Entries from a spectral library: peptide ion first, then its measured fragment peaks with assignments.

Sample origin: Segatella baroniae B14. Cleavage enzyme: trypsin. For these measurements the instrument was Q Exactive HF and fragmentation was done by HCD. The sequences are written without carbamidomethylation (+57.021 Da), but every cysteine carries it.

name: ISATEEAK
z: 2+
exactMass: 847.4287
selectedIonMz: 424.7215
masses: [69.0704, 80.0888, 84.0448, 84.0810, 86.0969, 97.0289, 110.0715, 112.0509, 120.0807, 129.1025, 136.0616, 147.1125, 152.0567, 173.1285, 183.1121, 201.1228, 210.1924, 216.5080, 216.5339, 218.1489, 221.9614, 240.6302, 301.2101, 336.7609, 347.1929, 353.5612, 360.1368, 377.2134, 577.2831, 648.3226, 735.3500]
heights: [0.09, 0.04, 0.04, 0.05, 1.00, 0.04, 0.11, 0.10, 0.05, 0.09, 0.09, 0.05, 0.06, 0.15, 0.05, 0.08, 0.05, 0.04, 0.07, 0.09, 0.05, 0.03, 0.05, 0.04, 0.04, 0.04, 0.04, 0.12, 0.07, 0.21, 0.27]
label: [null, null, "immonium E-H2O", "immonium K-NH3", "immonium L/I", null, null, null, null, "y(1)-H2O", null, "y(1)", null, "a(2)", "b(2)-H2O", "b(2)", null, null, null, "y(2)", null, null, null, null, "y(3)", null, "int. TEE", null, "y(5)", "y(6)", "y(7)"]
Match confidence: firm

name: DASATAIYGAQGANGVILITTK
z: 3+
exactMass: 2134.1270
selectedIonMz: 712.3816
masses: [147.1128, 159.0764, 173.0920, 187.0712, 204.1342, 221.0918, 226.1182, 242.1137, 248.1605, 249.1596, 256.0925, 257.1232, 271.1397, 274.1028, 277.1541, 286.1755, 292.1290, 305.1817, 309.1552, 313.1505, 327.1294, 331.1602, 334.1764, 345.1398, 349.2078, 410.1667, 411.1625, 420.1880, 428.1768, 446.1897, 452.2541, 462.2921, 465.2133, 481.2029, 499.2146, 517.2252, 567.2756, 575.3757, 598.8543, 612.2977, 630.3098, 688.4597, 703.3799, 719.3004, 775.3646, 787.5292, 832.3854, 844.5499, 847.4157, 850.3948, 903.4254, 909.4462, 941.5715, 958.5929, 960.4767, 1029.6309, 1069.6310, 1086.6514, 1089.5334, 1197.6897, 1214.7134, 1285.7476, 1342.7719, 1505.8285]
heights: [0.14, 0.47, 0.11, 0.32, 0.13, 0.22, 0.10, 0.14, 0.19, 0.30, 0.41, 0.11, 0.10, 0.19, 0.15, 0.08, 0.11, 0.12, 0.08, 0.22, 0.26, 0.10, 0.09, 0.08, 0.70, 0.17, 0.11, 0.14, 0.24, 0.13, 0.09, 0.44, 0.09, 0.20, 0.47, 0.32, 0.15, 0.59, 0.13, 0.17, 0.18, 1.00, 0.24, 0.10, 0.09, 0.16, 0.17, 0.53, 0.20, 0.09, 0.10, 0.08, 0.08, 0.62, 0.10, 0.22, 0.17, 0.75, 0.12, 0.14, 0.15, 0.08, 0.21, 0.11]
label: ["y(1)", "a(2)", "int. AT", "b(2)", null, "int. YG", null, null, "y(2)", "int. IY-CO", "b(3)-H2O", "int. GAQ", "int. NGV", "b(3)", "int. IY", "int. TAI", "int. YGA", null, null, null, "b(4)-H2O", "int. ASAT", "int. IYG", "b(4)", "y(3)", null, null, "int. YGAQ", "b(5)-H2O", "b(5)", null, "y(4)", null, null, "b(6)-H2O", "b(6)", null, "y(5)", "y(12)-H2O^2", "b(7)-H2O", "b(7)", "y(6)", null, null, "b(8)-H2O", "y(7)", "b(9)-H2O", "y(8)", null, "b(9)", "b(10)-H2O", null, "y(9)-NH3", "y(9)", null, "y(10)", "y(11)-NH3", "y(11)", null, "y(12)-NH3", "y(12)", "y(13)", "y(14)", "y(15)"]
Match confidence: firm

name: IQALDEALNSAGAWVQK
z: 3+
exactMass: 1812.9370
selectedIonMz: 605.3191
masses: [129.1022, 130.0655, 130.0869, 131.1183, 136.0757, 147.1127, 157.1338, 159.0912, 175.1189, 184.0719, 185.1291, 225.1232, 228.1345, 229.1180, 233.1288, 235.1437, 242.1495, 245.0759, 257.1611, 258.1432, 261.1242, 275.1714, 289.1580, 313.1867, 315.1431, 316.1132, 345.1447, 374.2397, 377.1796, 414.2122, 418.1972, 428.2136, 429.1974, 436.2307, 442.1951, 458.2480, 472.2412, 490.2610, 500.2370, 540.2309, 541.3005, 542.2787, 557.2576, 560.3191, 565.2731, 587.3248, 613.3200, 628.2950, 631.3569, 664.3418, 670.3405, 688.3770, 723.3630, 724.3567, 741.3785, 758.4346, 759.4149, 792.3965, 809.4564, 846.4471, 921.4423, 942.4785, 943.4667, 960.4874]
heights: [0.14, 0.09, 0.09, 0.09, 0.36, 0.16, 0.10, 0.28, 0.25, 0.10, 0.08, 0.09, 0.14, 0.08, 0.21, 0.09, 0.27, 0.13, 0.10, 0.16, 0.22, 0.18, 0.13, 0.30, 0.14, 0.25, 0.10, 0.26, 0.13, 0.12, 0.08, 0.08, 0.18, 0.12, 0.18, 0.12, 0.08, 0.21, 0.12, 0.08, 0.09, 0.09, 0.09, 0.22, 0.23, 0.10, 0.16, 0.23, 0.13, 0.21, 0.19, 1.00, 0.11, 0.08, 0.38, 0.09, 0.41, 0.17, 0.08, 0.41, 0.13, 0.13, 0.18, 0.37]
label: ["y(1)-H2O", null, "y(1)-NH3", null, null, "y(1)", "int. AL-CO", "immonium W", null, null, "int. AL", "b(2)-NH3", "int. LN", "int. LD", null, null, "b(2)", "int. DE", "y(2)-H2O", "y(2)-NH3", null, "y(2)", null, "b(3)", "int. GAW", "int. DEA", null, "y(3)", null, "int. WVQ", null, "int. QALD", "int. ALDE", null, null, null, null, null, null, null, "b(5)", null, null, "y(4)", null, null, null, null, "y(5)", null, "b(6)", "y(6)", "b(7)-H2O", "b(7)-NH3", "b(7)", null, "y(7)", null, null, "y(8)", null, "y(9)-H2O", "y(9)-NH3", "y(9)"]
Match confidence: firm

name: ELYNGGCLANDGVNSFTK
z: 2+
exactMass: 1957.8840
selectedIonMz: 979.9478
masses: [136.0756, 147.1128, 197.1283, 209.1037, 215.1387, 228.1338, 243.1333, 247.1443, 248.1615, 278.1133, 335.1342, 341.1558, 367.1968, 375.1296, 386.2113, 395.2278, 400.1345, 480.2810, 481.2846, 482.2610, 499.2021, 500.2059, 511.2536, 559.2473, 571.2479, 579.2669, 580.3539, 596.3040, 599.2488, 612.2859, 613.2903, 616.2695, 617.2595, 619.3063, 620.3099, 668.2630, 685.2916, 695.3740, 705.3668, 733.3947, 749.3340, 752.3934, 777.3408, 833.4213, 848.3725, 850.3714, 867.4216, 880.4578, 961.5161, 962.4902, 963.4419, 964.4328, 1035.4816, 1052.4989, 1165.5815, 1287.5801, 1288.5641, 1325.6168, 1382.6350, 1422.6444, 1439.6555, 1536.6604, 1553.7032, 1716.7642]
heights: [0.48, 0.12, 0.08, 0.10, 0.36, 0.07, 0.27, 0.08, 0.13, 0.16, 0.07, 0.29, 0.28, 0.08, 0.08, 0.13, 0.47, 0.17, 0.20, 0.21, 0.59, 0.60, 0.09, 0.14, 0.10, 0.08, 0.07, 0.46, 0.08, 0.22, 0.29, 0.14, 0.07, 0.16, 0.20, 0.08, 0.08, 0.08, 0.11, 0.17, 0.10, 0.58, 0.25, 0.09, 0.21, 0.08, 0.36, 0.08, 0.13, 0.15, 0.14, 0.13, 0.11, 1.00, 0.51, 0.07, 0.10, 0.26, 0.31, 0.08, 0.51, 0.10, 0.32, 0.08]
label: ["immonium Y", "y(1)", null, null, "a(2)", null, "b(2)", null, "y(2)", "int. YN", "int. YNG", null, null, null, null, "y(3)", null, null, null, "y(4)", null, null, null, "b(5)-H2O", null, null, null, "y(5)", null, null, null, "b(6)-H2O", "b(6)-NH3", null, null, null, null, "y(6)", null, null, null, "y(7)", null, null, null, "y(16)-NH3^2", "y(8)", null, null, null, null, "y(9)-NH3", "y(10)-NH3", "y(10)", "y(11)", null, null, "y(12)", "y(13)", "y(14)-NH3", "y(14)", "y(15)-NH3", "y(15)", "y(16)"]
Match confidence: firm